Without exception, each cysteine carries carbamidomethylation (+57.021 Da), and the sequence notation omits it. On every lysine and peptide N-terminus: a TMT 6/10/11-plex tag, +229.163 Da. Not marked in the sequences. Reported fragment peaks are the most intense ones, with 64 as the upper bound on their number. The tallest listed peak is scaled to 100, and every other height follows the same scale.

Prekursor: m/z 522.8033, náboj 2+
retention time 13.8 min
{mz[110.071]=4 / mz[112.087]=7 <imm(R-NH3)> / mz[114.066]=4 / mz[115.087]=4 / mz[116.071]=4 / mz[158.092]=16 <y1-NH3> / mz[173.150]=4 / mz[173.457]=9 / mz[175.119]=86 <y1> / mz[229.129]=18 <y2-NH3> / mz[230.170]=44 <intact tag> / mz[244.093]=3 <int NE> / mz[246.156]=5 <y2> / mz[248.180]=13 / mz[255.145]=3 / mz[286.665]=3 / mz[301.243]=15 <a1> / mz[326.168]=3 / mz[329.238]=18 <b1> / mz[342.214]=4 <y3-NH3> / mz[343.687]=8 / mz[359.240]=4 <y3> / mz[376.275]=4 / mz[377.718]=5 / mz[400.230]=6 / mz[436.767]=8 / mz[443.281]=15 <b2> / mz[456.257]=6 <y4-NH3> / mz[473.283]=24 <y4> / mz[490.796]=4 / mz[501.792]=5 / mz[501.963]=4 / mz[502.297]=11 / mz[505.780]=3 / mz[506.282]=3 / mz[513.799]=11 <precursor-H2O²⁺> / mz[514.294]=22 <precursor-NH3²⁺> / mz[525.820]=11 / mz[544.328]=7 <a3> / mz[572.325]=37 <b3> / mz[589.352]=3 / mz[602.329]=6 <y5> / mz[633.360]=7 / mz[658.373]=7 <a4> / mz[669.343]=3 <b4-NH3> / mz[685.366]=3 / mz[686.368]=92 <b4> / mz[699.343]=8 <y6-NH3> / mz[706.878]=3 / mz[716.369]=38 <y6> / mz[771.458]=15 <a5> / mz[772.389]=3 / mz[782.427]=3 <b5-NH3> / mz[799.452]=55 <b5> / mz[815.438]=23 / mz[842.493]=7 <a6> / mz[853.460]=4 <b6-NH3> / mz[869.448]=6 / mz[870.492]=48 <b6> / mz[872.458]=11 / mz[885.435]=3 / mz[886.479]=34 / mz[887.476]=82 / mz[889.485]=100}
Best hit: VNENLAR
Match confidence: very strong
Alternative assignments: n/a
Modifications: only the fixed ones; Intensity explained: 61%; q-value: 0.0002; Protein: Microtubule nucleation factor SSNA1 (SSNA1, O43805); Measured neutral mass: 1043.592 Da

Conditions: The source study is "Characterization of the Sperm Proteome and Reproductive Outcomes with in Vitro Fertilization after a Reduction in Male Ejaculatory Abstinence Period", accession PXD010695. Sample origin: Homo sapiens. Recorded for this sample: material: sperm from semen; clinical group: normal. Proteolysis: trypsin. Fragmentation by HCD; spectra measured on Orbitrap Fusion.